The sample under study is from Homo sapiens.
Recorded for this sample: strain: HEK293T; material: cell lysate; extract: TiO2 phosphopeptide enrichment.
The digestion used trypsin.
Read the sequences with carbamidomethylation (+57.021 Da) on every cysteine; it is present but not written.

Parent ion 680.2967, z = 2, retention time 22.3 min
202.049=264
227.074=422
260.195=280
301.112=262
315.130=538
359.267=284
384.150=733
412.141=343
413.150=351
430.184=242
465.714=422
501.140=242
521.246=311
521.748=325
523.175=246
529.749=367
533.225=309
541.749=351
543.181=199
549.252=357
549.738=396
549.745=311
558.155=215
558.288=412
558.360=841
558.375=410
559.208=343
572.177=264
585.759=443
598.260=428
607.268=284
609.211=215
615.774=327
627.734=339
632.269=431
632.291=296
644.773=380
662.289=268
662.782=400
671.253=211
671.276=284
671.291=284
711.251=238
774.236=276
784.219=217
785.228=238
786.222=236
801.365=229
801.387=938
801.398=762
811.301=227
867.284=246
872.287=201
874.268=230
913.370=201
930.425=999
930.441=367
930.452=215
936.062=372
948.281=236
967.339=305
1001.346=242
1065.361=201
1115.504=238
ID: EDGQEY[Phospho]AQVIK
Confidence: secure
Elemental formula: C55H87N14O24P
Calculated monoisotopic mass: 1358.5755 Da
Share of listed intensity explained: 38%
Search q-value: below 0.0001
Residues whose order the peaks leave open: A7-Q8, I10-K11
Identified fragments:
ion	m/z
y2	260.195
y3	359.267
y5	558.360
y6	801.387
y7	930.441
y7++	465.714
y8++	529.749
y9	1115.504
y10++	615.774
b5	559.208
y8-NH3++	521.246
y9-H2O++	549.252
y9-NH3++	549.745
y10-NH3++	607.268
b4-H2O	412.141
b6-H2O	784.219
precursor-H2O++	671.291
internal DGQ	301.112
internal GQE	315.130
internal QEY[Phospho]	501.140
internal GQEY[Phospho]	558.155
internal QEY[Phospho]A	572.177
y8-NH3++ M+1	521.748